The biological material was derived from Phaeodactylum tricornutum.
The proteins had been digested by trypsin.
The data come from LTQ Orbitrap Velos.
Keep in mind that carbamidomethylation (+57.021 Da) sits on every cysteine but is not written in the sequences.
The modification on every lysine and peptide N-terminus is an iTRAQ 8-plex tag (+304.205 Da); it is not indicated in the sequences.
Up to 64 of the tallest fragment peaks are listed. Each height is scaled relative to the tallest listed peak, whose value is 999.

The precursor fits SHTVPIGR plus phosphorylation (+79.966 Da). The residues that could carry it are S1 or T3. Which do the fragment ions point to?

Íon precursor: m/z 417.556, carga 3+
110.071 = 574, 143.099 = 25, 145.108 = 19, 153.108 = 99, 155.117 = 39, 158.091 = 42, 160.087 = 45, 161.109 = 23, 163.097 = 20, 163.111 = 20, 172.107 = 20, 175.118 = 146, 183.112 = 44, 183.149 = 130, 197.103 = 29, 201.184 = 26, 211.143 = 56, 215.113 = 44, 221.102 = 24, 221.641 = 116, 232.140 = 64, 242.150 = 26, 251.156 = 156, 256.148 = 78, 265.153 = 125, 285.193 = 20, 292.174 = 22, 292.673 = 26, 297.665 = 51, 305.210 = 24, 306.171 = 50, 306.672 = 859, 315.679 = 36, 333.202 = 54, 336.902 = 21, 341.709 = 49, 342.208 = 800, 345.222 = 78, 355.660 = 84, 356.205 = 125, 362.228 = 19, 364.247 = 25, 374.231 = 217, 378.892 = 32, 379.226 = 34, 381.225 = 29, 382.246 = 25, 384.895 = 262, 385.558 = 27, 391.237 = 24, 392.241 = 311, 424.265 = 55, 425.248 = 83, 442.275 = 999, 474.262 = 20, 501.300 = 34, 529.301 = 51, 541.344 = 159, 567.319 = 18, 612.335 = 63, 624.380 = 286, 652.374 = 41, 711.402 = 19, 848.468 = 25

Looking at b2 2+ at 265.153, b1 at 392.241 and b2 at 529.301, the match is with T3, not with S1. The modification sits at T3, so the peptide is SHT(ph)VPIGR.

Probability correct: 99%
What each peak is: 442.275 is y4, 306.672 is b3-H3PO4 2+, 110.071 is imm. H, 392.241 is b1, 624.380 is y6-H3PO4, 384.895 is p-H3PO4 3+, 541.344 is y5, 175.118 is y1, 183.149 is internal PI-CO, 265.153 is b2 2+, 356.205 is b4-H3PO4 2+, 221.641 is y4 2+, 355.660 is b3 2+, 425.248 is y4-NH3, 345.222 is y3, 256.148 is b2-H2O 2+, 232.140 is y2, 612.335 is b3-H3PO4, 211.143 is internal PI, 424.265 is y4-H2O, 529.301 is b2, 215.113 is y2-NH3, 158.091 is y1-NH3, 501.300 is a2, 381.225 is y7-H3PO4 2+, 364.247 is a1, 305.210 is cleaved tag, 711.402 is b4-H3PO4